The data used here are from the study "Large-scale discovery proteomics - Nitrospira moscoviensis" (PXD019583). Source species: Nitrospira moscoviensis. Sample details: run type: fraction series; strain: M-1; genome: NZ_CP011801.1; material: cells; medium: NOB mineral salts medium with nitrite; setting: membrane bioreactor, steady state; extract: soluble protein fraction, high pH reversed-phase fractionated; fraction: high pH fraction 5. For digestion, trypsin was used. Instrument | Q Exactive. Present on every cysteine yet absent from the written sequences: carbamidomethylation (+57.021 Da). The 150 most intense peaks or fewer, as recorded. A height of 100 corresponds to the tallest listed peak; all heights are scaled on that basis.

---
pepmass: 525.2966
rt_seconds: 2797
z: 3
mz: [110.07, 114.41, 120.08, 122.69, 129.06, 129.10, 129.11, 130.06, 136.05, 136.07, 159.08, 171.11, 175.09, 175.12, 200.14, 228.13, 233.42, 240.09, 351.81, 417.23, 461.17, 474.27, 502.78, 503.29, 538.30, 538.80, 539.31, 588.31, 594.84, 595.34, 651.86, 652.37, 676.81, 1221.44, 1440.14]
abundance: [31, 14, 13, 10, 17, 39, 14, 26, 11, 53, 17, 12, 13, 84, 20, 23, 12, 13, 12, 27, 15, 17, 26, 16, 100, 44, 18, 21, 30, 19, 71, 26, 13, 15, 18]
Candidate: TGLNIAGPPPRPLDR (0.99)
Modified residues: none
Calculated monoisotopic mass: 1572.8736 Da
Precursor error: -3.6 ppm
Cleavages seen: 7 of 14
Source protein: Putative quinol-cytochrome c reductase, iron sulfur subunit (NITMOv2_1279, A0A0K2GAT1)
Residues: 117-131
Species: Nitrospira moscoviensis
Precursor neutral mass: 1572.868 Da
Order taken from the database: T1-G2, P8-D14
Interpreted peaks: 538.30 -> y10^2 | 175.12 -> y1 | 651.86 -> y12^2 | 538.80 -> y10^2 M+1 | 594.84 -> y11^2 | 417.23 -> y7-NH3^2 | 502.78 -> y9^2 | 652.37 -> y12^2 M+1 | 228.13 -> LN internal | 200.14 -> LN-CO internal | 539.31 -> y10^2 M+2 | 159.08 -> b2 | 129.06 -> AG internal | 474.27 -> y8^2 | 503.29 -> y9^2 M+1 | 171.11 -> GL internal